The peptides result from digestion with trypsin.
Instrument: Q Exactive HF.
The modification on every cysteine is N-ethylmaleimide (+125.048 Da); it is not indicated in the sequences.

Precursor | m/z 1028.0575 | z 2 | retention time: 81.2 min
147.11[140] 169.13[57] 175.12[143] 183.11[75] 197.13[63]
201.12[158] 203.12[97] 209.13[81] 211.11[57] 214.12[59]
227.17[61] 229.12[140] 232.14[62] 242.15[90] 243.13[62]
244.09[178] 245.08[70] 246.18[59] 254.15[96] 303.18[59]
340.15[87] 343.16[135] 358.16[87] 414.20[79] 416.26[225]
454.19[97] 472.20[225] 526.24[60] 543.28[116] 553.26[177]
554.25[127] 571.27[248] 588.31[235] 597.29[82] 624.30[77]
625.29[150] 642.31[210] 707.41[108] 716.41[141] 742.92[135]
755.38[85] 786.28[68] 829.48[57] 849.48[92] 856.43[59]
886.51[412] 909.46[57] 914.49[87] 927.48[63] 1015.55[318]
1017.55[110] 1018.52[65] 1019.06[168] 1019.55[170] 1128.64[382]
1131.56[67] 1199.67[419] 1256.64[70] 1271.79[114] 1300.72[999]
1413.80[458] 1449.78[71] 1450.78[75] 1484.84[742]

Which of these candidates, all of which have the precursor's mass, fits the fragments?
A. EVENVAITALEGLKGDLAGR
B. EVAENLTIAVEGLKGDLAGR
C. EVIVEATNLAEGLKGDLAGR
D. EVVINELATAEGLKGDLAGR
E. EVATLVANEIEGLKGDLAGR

Chosen: A (EVENVAITALEGLKGDLAGR). Per candidate, the matched b and y ions number 25 for A, 10 for B, 12 for C, 10 for D and 12 for E.

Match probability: 0.99
Ions assigned: 175.12 is y_1 | 201.12 is a_2 | 211.11 is b_2-H2O | 214.12 is int(NV) | 229.12 is b_2 | 232.14 is y_2 | 242.15 is int(LAG) | 243.13 is int(LE) | 244.09 is int(EN) | 303.18 is y_3 | 340.15 is b_3-H2O | 343.16 is int(VEN) | 358.16 is b_3 | 414.20 is int(ENVA) | 416.26 is y_4 | 454.19 is b_4-H2O | 472.20 is b_4 | 543.28 is a_5 | 553.26 is b_5-H2O | 554.25 is b_5-NH3 | 571.27 is b_5 | 588.31 is y_6 | 624.30 is b_6-H2O | 625.29 is b_6-NH3 | 642.31 is b_6 | 707.41 is y_14^2 | 716.41 is y_7 | 742.92 is y_15^2 | 755.38 is b_7 | 829.48 is y_8 | 849.48 is y_17^2 | 856.43 is b_8 | 886.51 is y_9 | 909.46 is b_9-H2O | 927.48 is b_9 | 1015.55 is y_10 | 1019.06 is precursor-H2O^2 | 1019.55 is precursor-NH3^2 | 1128.64 is y_11 | 1199.67 is y_12 | 1300.72 is y_13 | 1413.80 is y_14 | 1449.78 is b_14-H2O | 1450.78 is b_14-NH3 | 1484.84 is y_15